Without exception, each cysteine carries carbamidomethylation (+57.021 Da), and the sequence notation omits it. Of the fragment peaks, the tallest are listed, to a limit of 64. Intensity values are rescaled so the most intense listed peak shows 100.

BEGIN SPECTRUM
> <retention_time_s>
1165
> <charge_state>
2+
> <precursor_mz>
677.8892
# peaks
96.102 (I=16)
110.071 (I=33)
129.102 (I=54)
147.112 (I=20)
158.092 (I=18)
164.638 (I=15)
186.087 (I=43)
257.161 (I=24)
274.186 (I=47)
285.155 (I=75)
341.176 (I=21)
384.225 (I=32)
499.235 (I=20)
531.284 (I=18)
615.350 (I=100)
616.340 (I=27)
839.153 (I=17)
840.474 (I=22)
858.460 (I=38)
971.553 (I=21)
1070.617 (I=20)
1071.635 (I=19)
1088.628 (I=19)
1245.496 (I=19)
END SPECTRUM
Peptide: NAVVIKDPGSGAVK
Probability: 0.90
Elemental formula: C59H103N17O19 | Theoretical neutral mass: 1353.7616 Da | Mass error: +1.6 ppm | Explained intensity: 60% | Bonds covered: 6 of 13 | From protein: MIF4G domain-containing protein (ASPBRDRAFT_195873, A0A1L9UJ41) | Location: 548-561 | Taxon: Aspergillus brasiliensis | Residues whose order the peaks leave open: N1-A2, K6-D7, P8-V13
Assigned peaks: 147.112 -> y1 +K, 615.350 -> y7, 858.460 -> y9 +KD, 971.553 -> y10 +I, 1070.617 -> y11 +V, 186.087 -> b2 +NA, 285.155 -> b3 +V, 384.225 -> b4 +V, 129.102 -> y1-H2O, 158.092 -> a2, 257.161 -> a3

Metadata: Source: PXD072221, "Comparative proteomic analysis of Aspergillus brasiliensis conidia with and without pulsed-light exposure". Source organism: Aspergillus brasiliensis CBS 101740. Proteins briefly migrated in SDS-PAGE, excised as a single band, cysteines alkylated, trypsin digested; label-free LC-MS/MS on a Q Exactive HF. Experimental condition: strain: CBS 101740; material: conidia; treatment: pulsed light; dose: 1.24 J/cm2. Peptides were generated by digestion with trypsin. Analysis was carried out on Q Exactive HF.